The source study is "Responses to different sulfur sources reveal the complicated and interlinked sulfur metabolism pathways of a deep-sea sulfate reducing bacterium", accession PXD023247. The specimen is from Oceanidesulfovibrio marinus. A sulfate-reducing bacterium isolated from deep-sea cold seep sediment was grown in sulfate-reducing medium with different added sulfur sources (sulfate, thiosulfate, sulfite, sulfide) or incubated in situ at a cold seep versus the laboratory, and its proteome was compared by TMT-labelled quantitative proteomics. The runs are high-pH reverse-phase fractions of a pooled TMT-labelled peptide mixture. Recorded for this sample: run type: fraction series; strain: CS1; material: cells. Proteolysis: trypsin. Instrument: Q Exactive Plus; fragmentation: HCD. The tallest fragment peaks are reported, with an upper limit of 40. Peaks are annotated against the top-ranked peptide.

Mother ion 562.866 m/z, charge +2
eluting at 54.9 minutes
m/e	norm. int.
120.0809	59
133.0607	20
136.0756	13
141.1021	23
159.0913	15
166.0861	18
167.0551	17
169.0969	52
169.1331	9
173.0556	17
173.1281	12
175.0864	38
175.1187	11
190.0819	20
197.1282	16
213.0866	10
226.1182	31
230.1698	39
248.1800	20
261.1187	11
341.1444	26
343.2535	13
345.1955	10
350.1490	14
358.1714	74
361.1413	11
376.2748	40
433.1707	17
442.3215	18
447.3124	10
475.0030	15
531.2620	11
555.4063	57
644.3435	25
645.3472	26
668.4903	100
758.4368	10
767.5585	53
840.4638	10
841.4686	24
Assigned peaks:
133.0607	y1
190.0819	y2
261.1187	y3
358.1714	y4
343.2535	b1
442.3215	b2
555.4063	b3
668.4903	b4
767.5585	b5
173.0556	y2-NH3
341.1444	y4-NH3
141.1021	PA-CO internal
169.0969	PA internal
169.1331	VP-CO internal
197.1282	VP internal
226.1182	PAG internal
230.1698	cleaved tag
Putative IDs:
1. (+229.16)-IVLLVPAGN [very strong, 99%]
Chemical formula: C50[13C]4H94N11[15N]O13 | Calculated mass: 1123.7168 Da | Share of listed intensity explained: 57% | Bonds covered: 8 of 8 | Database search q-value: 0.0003 | Protein: ABC transporter substrate-binding protein (E8L03_15610, A0ABX6NI63) | Observed mass: 1123.717 Da | Specificity: one end was not made by the enzyme